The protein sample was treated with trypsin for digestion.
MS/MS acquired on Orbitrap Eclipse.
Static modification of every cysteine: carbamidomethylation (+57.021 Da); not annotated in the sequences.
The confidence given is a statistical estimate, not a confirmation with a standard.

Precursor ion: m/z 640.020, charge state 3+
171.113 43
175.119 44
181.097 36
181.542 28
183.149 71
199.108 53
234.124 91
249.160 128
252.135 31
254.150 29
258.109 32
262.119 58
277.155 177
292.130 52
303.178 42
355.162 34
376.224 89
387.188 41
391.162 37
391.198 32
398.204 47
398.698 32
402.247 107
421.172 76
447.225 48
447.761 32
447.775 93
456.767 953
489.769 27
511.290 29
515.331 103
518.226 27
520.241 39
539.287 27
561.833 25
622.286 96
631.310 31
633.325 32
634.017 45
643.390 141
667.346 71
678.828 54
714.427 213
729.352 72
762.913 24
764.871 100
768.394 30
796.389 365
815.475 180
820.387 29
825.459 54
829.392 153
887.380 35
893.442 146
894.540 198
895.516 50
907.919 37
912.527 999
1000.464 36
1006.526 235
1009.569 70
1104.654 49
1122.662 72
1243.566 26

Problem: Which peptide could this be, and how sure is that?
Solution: YLVYQEPIPTAQLVQR (high)

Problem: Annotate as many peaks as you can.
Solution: 171.113 int(PT-CO), 175.119 y1+, 181.097 int(PT-H2O), 199.108 int(PT), 249.160 a2+, 258.109 int(QE), 277.155 b2+, 292.130 int(YQ), 303.178 y2+, 355.162 int(QEP), 376.224 b3+, 391.198 int(VYQ), 398.204 int(PTAQ), 402.247 y3+, 421.172 int(YQE), 447.761 y8-H2O++, 456.767 y8++, 511.290 a4+, 515.331 y4+, 518.226 int(YQEP), 520.241 int(VYQE), 539.287 b4+, 561.833 y10++, 634.017 parent-H2O+++, 643.390 y5+, 667.346 b5+, 714.427 y6+, 762.913 y13-H2O++, 768.394 a6+, 796.389 b6+, 815.475 y7+, 893.442 b7+, 912.527 y8+, 1006.526 b8+, 1104.654 y10-H2O+, 1122.662 y10+

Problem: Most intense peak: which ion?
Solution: At m/z 912.527: y8+, corresponding to the last 8 residues (PTAQLVQR), charge 1+.

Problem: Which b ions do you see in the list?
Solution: b2, b3, b4, b5, b6, b7 and b8.

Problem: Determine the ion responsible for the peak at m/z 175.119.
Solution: m/z 175.119 = y1+; the last residue (R), charge 1+.